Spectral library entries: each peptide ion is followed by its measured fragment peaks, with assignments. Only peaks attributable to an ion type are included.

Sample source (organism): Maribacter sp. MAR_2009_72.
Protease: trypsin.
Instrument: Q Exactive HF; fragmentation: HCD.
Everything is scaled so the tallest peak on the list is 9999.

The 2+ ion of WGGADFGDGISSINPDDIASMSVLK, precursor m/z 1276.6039
* 260.197 ... 1197 "y2"
* 301.128 ... 778 "b3"
* 328.113 ... 617 "internal PDD"
* 344.173 ... 445 "a4"
* 359.266 ... 527 "y3"
* 372.167 ... 481 "b4"
* 446.298 ... 2334 "y4"
* 469.181 ... 1306 "b5-H2O"
* 487.193 ... 1621 "b5"
* 512.235 ... 443 "internal PDDIA"
* 606.264 ... 684 "a6"
* 616.250 ... 590 "b6-H2O"
* 634.261 ... 1022 "b6"
* 664.373 ... 2617 "y6"
* 735.408 ... 2824 "y7"
* 788.296 ... 479 "b8-H2O"
* 806.308 ... 1378 "b8"
* 845.319 ... 693 "b9-H2O"
* 848.493 ... 1921 "y8"
* 863.328 ... 570 "b9"
* 948.419 ... 1084 "a10"
* 958.411 ... 1015 "b10-H2O"
* 963.521 ... 1793 "y9"
* 976.415 ... 1708 "b10"
* 1045.440 ... 662 "b11-H2O"
* 1063.449 ... 516 "b11"
* 1078.541 ... 637 "y10"
* 1132.468 ... 478 "b12-H2O"
* 1157.591 ... 546 "y11-H2O"
* 1175.599 ... 9999 "y11"
* 1245.555 ... 823 "b13-H2O"
* 1263.567 ... 746 "b13"
* 1272.616 ... 989 "y12-NH3"
* 1289.642 ... 7485 "y12"
* 1402.725 ... 2091 "y13"
* 1489.756 ... 2964 "y14"
* 1558.766 ... 515 "y15-H2O"
* 1576.790 ... 7968 "y15"
* 1689.882 ... 830 "y16"
* 1746.900 ... 2995 "y17"
* 1861.929 ... 987 "y18"
* 1918.952 ... 2322 "y19"
* 2066.007 ... 788 "y20"
Estimated confidence: good
Other candidates: GWGADFGDGISSINPDDIASMSVLK (speculative)

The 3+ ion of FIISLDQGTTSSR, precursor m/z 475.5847
* 101.071 ... 1505 "immonium Q"
* 120.081 ... 9999 "immonium F"
* 175.119 ... 2242 "y1"
* 233.165 ... 7885 "a2"
* 261.160 ... 3230 "b2"
* 349.182 ... 1046 "y3"
* 443.263 ... 825 "b4-H2O"
* 450.229 ... 2641 "y4"
* 461.276 ... 557 "b4"
* 551.278 ... 1061 "y5"
* 590.290 ... 1316 "y6-H2O"
* 608.300 ... 2773 "y6"
* 718.346 ... 1009 "y7-H2O"
* 736.357 ... 597 "y7"
* 833.378 ... 1616 "y8-H2O"
* 851.392 ... 610 "y8"
* 1033.487 ... 731 "y10-H2O"
Estimated confidence: firm